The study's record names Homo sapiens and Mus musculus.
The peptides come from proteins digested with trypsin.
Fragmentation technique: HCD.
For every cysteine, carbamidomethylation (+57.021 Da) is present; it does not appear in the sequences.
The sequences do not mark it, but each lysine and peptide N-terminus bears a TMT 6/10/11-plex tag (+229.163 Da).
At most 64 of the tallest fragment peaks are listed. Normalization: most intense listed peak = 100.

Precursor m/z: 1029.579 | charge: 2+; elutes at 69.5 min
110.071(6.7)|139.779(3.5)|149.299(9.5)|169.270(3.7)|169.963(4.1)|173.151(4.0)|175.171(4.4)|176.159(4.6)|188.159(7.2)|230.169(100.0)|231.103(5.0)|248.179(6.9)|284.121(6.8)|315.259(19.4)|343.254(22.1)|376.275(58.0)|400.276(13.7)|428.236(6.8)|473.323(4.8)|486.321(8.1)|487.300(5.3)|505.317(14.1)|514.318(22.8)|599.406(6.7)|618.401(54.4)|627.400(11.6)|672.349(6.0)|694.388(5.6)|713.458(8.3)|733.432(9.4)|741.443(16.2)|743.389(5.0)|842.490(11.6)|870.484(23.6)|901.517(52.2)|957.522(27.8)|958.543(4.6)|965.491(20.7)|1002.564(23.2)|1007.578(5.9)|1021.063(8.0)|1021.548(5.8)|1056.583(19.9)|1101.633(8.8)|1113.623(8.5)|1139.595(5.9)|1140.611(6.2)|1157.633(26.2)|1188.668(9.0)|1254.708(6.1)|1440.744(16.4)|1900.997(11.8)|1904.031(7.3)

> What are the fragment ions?
* 376.275 = y1 +K
* 505.317 = y2 +E
* 618.401 = y3 +L
* 733.432 = y4 +D
* 901.517 = y6 +PA
* 1002.564 = y7 +T
* 1101.633 = y8 +V
* 1188.668 = y9 +S
* 343.254 = b1 +I
* 400.276 = b2 +G
* 514.318 = b3 +N
* 627.400 = b4 +L
* 741.443 = b5 +N
* 870.484 = b6 +E
* 957.522 = b7 +S
* 1056.583 = b8 +V
* 1157.633 = b9 +T
* 1440.744 = b12 +PAD
* 487.300 = y2-H2O
* 1140.611 = b9-NH3
* 315.259 = a1
* 486.321 = a3
* 599.406 = a4
* 842.490 = a6
* 1021.063 = prec-NH3(2+)
* 230.169 = whole tag

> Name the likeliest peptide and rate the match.
- IGNLNESVTPADLEK, probability 0.99